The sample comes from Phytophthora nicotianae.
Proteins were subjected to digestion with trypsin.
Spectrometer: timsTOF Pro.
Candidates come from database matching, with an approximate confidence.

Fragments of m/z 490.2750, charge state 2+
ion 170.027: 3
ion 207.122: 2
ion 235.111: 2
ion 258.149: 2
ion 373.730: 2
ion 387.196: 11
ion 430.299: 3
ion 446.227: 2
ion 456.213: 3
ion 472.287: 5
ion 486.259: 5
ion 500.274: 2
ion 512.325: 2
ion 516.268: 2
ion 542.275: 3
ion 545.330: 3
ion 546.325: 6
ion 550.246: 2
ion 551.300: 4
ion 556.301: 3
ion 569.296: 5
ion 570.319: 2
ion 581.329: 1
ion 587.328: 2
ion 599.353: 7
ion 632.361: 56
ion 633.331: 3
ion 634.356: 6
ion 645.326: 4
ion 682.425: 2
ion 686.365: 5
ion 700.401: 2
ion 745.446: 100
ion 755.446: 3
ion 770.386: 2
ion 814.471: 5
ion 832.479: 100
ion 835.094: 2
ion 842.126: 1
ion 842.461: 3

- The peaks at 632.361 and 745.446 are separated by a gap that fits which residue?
  Measured gap 113.085 versus residue mass 113.084: a match to leucine or isoleucine (L/I).

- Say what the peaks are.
  235.11 is b2, 430.30 is y4, 545.33 is y5, 550.25 is b5, 632.36 is y6, 645.33 is b6-H2O, 745.45 is y7, 814.47 is y8-H2O, 832.48 is y8

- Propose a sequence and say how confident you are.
  FSLSDLAVK
Conf.: almost certain, 99%

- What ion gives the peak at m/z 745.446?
  The signal at m/z 745.446 corresponds to y7, namely the last 7 residues (LSDLAVK), charge 1+.